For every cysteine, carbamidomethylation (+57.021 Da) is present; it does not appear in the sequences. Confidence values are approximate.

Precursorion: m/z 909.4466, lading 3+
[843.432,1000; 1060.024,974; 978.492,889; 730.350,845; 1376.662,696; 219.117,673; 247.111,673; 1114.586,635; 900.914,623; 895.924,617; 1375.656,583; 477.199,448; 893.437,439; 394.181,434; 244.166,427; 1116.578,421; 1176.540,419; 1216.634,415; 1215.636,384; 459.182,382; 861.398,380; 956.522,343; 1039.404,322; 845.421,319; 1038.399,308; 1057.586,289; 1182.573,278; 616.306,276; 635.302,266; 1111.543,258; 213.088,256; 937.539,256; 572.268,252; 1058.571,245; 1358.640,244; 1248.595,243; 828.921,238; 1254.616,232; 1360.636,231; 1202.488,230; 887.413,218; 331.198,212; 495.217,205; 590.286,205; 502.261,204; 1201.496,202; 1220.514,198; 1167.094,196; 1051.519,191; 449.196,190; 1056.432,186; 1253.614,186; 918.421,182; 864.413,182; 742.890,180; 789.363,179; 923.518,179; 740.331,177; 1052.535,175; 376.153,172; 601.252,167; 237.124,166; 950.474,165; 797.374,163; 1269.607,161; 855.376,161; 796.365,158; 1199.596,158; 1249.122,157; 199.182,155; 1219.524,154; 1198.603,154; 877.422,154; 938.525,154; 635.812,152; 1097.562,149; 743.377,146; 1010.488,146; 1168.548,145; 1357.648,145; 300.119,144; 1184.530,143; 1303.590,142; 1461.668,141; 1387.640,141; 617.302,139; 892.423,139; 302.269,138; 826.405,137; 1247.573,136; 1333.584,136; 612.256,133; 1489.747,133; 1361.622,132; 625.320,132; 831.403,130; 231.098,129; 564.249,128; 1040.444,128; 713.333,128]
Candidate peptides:
1. ETYTLYGIEGDFGNKDGKLTFTEK [fairly high]
Molecular formula: C123H184N28O42; Calculated monoisotopic mass: 2725.3123 Da; Error: +2.1 ppm; Species: Ectocarpus siliculosus; Neutral mass: 2725.318 Da
Labelled peaks: 213.088 (b2-H2O), 231.098 (b2), 376.153 (b3-H2O), 477.199 (b4-H2O), 495.217 (b4), 590.286 (b5-H2O), 625.320 (y5), 742.890 (y13^2), 828.921 (y15^2), 893.437 (y16^2), 923.518 (y8), 978.492 (y18^2), 1051.519 (b19^2), 1060.024 (y19^2), 1116.578 (y20^2), 1167.094 (y21^2)

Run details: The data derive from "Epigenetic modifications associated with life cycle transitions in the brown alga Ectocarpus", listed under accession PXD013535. organism=Ectocarpus siliculosus. Recorded for this sample: strain: Ec32; material: histones from isolated nuclei; extract: acid-extracted histones, SDS-PAGE gel band, protease digest. Enzyme: trypsin. Instrument: Q Exactive HF-X, HCD.